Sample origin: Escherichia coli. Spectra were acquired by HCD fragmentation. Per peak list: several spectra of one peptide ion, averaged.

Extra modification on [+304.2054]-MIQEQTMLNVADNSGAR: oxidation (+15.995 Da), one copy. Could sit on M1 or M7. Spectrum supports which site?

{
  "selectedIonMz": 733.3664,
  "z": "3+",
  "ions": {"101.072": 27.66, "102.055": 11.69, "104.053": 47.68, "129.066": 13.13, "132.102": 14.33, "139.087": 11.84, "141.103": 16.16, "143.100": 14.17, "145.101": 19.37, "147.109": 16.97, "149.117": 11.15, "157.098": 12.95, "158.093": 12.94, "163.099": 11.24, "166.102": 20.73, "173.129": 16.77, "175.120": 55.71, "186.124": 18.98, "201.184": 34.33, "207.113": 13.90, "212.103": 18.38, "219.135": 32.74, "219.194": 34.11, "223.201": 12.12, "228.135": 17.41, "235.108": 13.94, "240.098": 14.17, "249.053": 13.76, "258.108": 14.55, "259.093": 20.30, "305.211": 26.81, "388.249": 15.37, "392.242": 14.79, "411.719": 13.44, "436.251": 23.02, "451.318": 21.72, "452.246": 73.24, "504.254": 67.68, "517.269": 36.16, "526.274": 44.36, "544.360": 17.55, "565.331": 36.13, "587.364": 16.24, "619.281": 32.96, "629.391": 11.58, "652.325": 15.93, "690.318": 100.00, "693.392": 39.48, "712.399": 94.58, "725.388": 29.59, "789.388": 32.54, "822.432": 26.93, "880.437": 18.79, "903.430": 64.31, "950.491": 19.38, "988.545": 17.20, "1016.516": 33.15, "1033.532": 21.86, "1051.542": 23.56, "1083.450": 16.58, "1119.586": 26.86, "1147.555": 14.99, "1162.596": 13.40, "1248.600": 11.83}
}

The modification is assigned to M1: [+304.2054]-M[+15.9949]IQEQTMLNVADNSGAR. Placement on M1 fits b1 at 452.246, b2 at 565.331 and b3 at 693.392; placement on M7 does not.

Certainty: near certain, 99%
Fragment ions:
* 175.120 = y1
* 504.254 = y5
* 619.281 = y6
* 690.318 = y7
* 789.388 = y8
* 903.430 = y9
* 1016.516 = y10
* 1147.555 = y11
* 1248.600 = y12
* 452.246 = b1
* 565.331 = b2
* 693.392 = b3
* 822.432 = b4
* 950.491 = b5
* 1051.542 = b6
* 158.093 = y1-NH3
* 629.391 = b3-CH4SO
* 1033.532 = b6-H2O
* 129.066 = internal GA
* 228.135 = internal LN
* 240.098 = internal QE-H2O
* 258.108 = internal QE
* 101.072 = Q immonium
* 102.055 = E immonium
* 104.053 = M immonium
* 305.211 = cleaved tag